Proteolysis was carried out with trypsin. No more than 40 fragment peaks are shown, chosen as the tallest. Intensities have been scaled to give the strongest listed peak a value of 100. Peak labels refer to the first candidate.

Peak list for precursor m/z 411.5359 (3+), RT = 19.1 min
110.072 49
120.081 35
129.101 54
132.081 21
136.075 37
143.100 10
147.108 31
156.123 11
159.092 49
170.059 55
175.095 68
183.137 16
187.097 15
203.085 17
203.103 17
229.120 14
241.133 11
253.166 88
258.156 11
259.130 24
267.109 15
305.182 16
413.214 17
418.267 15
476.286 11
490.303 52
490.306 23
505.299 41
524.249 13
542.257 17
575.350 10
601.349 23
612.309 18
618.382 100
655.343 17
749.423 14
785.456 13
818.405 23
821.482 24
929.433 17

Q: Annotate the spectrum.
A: 413.214 -> y3+, 542.257 -> y4+, 655.343 -> y5+, 818.405 -> y6+, 129.101 -> y1-H2O+, 259.130 -> y2-NH3+, 524.249 -> y4-H2O+, 929.433 -> y7-H2O+, 258.156 -> a2+, 110.072 -> H immonium, 136.075 -> Y immonium, 159.092 -> W immonium

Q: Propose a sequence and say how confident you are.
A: WVEYLEHEK
Chance of being right: 99%

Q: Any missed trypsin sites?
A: No missed sites.

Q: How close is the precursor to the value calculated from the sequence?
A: Theoretical m/z = 411.5364, thus error = -1.2 ppm.

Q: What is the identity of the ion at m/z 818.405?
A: The annotation at m/z 818.405 is y6+, which stands for the last 6 residues (YLEHEK), charge 1+.